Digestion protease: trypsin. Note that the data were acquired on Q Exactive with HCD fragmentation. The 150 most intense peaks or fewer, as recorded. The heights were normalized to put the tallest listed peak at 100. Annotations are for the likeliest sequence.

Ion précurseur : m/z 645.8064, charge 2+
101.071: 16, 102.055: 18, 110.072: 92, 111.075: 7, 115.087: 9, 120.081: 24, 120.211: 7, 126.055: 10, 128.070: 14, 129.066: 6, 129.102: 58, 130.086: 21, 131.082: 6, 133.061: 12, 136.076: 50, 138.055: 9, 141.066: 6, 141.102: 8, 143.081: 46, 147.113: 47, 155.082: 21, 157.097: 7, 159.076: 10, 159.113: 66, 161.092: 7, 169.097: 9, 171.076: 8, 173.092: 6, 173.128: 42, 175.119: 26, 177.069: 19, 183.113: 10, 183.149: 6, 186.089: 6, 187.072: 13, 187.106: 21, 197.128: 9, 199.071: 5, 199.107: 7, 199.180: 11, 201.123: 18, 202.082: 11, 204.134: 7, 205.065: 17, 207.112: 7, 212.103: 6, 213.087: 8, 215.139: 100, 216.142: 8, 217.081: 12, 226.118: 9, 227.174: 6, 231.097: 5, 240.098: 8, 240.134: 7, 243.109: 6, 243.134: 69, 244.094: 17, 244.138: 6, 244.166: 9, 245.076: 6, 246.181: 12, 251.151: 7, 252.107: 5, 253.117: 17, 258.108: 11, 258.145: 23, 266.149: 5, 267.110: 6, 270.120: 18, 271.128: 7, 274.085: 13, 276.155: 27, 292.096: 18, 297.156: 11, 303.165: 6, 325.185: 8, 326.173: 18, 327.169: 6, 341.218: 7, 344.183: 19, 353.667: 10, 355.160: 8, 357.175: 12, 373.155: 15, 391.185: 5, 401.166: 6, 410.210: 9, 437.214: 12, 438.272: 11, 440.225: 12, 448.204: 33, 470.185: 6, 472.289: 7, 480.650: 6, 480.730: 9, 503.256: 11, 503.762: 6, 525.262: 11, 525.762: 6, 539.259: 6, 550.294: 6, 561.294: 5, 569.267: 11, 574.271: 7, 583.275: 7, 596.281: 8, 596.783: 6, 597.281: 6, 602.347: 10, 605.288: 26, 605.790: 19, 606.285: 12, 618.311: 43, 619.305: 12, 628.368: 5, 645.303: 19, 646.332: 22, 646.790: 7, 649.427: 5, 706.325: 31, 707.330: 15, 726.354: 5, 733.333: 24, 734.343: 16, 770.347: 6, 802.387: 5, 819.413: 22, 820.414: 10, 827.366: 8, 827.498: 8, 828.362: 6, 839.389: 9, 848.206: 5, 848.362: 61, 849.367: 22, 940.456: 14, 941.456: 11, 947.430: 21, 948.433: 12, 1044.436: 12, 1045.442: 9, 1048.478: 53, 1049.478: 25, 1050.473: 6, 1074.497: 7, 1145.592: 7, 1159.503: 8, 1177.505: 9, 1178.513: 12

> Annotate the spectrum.
215.14 (a2), 243.13 (b2), 848.36 (y8), 129.10 (y1-H2O), 1048.48 (y10), 147.11 (y1), 618.31 (y6), 448.20 (y4), 276.16 (y2), 1049.48 (y10 isotope), 733.33 (y7), 258.15 (y2-H2O), 849.37 (y8 isotope), 130.09 (y1-NH3), 947.43 (y9), 344.18 (b3), 326.17 (b3-H2O), 102.06 (immonium E), 948.43 (y9 isotope), 216.14 (a2 isotope), 1159.50 (y11-H2O), 244.14 (b2 isotope), 1050.47 (y10 2nd isotope), 401.17 (int. DDGL), 391.19 (y3)

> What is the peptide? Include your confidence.
IETVDDGLGDEK (very strong)